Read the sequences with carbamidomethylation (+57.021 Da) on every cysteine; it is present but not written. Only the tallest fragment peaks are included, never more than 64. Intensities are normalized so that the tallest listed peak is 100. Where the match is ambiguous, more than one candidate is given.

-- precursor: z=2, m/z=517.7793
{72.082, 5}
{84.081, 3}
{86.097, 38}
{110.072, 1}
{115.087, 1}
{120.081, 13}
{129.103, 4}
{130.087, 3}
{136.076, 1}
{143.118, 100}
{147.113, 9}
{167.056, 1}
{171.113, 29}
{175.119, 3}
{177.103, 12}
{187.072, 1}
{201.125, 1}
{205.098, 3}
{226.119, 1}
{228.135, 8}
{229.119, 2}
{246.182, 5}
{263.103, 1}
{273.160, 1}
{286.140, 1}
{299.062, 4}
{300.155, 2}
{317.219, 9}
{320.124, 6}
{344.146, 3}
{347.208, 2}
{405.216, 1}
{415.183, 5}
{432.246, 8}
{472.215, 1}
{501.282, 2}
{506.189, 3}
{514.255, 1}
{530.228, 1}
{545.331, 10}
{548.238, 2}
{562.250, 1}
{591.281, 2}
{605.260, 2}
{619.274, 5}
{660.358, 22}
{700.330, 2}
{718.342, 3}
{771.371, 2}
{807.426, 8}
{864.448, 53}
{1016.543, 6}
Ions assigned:
147.113,y1
246.182,y2
317.219,y3
432.246,y4
545.331,y5
660.358,y6
807.426,y7
864.448,y8
171.113,b2
228.135,b3
718.342,b7
129.103,y1-H2O
130.087,y1-NH3
472.215,b5-H2O
700.330,b7-H2O
771.371,b8-H2O
143.118,a2
177.103,internal GF-CO
187.072,internal DA
201.125,internal DI-CO
205.098,internal GF
229.119,internal DI
263.103,internal FD
286.140,internal DAV
300.155,internal IDA
320.124,internal GFD
344.146,internal DID
415.183,internal DIDA
72.082,imm V
84.081,imm K-NH3
86.097,imm L/I
120.081,imm F
Putative IDs:
- GLGFDIDAVK	almost certain
Mods: none
Chemical formula: C47H75N11O15
Theoretical neutral mass: 1033.5444 Da
Mass error: -0.4 ppm
Protein match: DEAD/DEAH box helicase family protein (HWQ14_10605, A0A7H8UE78)
Organism: Enterobacter cloacae
Precursor neutral mass: 1033.544 Da
Order not shown by the fragments: G1-L2

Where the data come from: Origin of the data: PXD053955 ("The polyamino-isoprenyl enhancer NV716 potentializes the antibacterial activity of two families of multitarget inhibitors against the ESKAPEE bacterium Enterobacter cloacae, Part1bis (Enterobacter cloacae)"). The sample was obtained from Enterobacter cloacae. Recorded for this sample: strain: ATCC 23355; material: cell lysate; extract: streptavidin enrichment of click-labelled proteins. Enzymatic digestion was performed using trypsin. MS instrument: Q Exactive Plus. Note that fragments of known charge are reported as if singly charged.